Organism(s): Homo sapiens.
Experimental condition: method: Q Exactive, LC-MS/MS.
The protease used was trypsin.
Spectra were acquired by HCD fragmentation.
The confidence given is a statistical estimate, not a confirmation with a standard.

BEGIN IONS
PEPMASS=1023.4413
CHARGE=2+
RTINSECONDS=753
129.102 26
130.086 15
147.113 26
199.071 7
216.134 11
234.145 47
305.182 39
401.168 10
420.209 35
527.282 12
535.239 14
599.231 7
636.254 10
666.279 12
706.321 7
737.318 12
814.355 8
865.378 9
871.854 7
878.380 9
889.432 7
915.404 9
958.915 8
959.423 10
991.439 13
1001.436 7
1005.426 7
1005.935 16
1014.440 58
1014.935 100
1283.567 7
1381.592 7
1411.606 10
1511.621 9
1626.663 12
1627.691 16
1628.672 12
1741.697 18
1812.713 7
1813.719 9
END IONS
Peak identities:
147.113,y(1) +K
234.145,y(2) +S
305.182,y(3) +A
420.209,y(4) +N(deam)
535.239,y(5) +D
666.279,y(6) +M
737.318,y(7) +A
1283.567,y(12)
1411.606,y(13) +Q
706.321,y(13)++
1627.691,y(15) +SE
814.355,y(15)++
915.404,y(17)++ +TT
958.915,y(18)++ +S
1511.621,b(14)
1626.663,b(15) +D
1741.697,b(16) +N(deam)
1812.713,b(17) +A
129.102,y(1)-H2O
130.086,y(1)-NH3
216.134,y(2)-H2O
199.071,b(2)-H2O
401.168,b(4)-H2O
1014.440,p-H2O++
1014.935,p-NH3++
959.423,y(18)++ iso1
1813.719,b(17) iso1
Peptide call: ESTTSEQSARMTAMDN(deam)ASK - confident
Modifications: deamidation on N16; Molecular formula: C78H132N24O36S2; Share of listed intensity explained: 81%; Species: Homo sapiens; Neutral mass: 2044.868 Da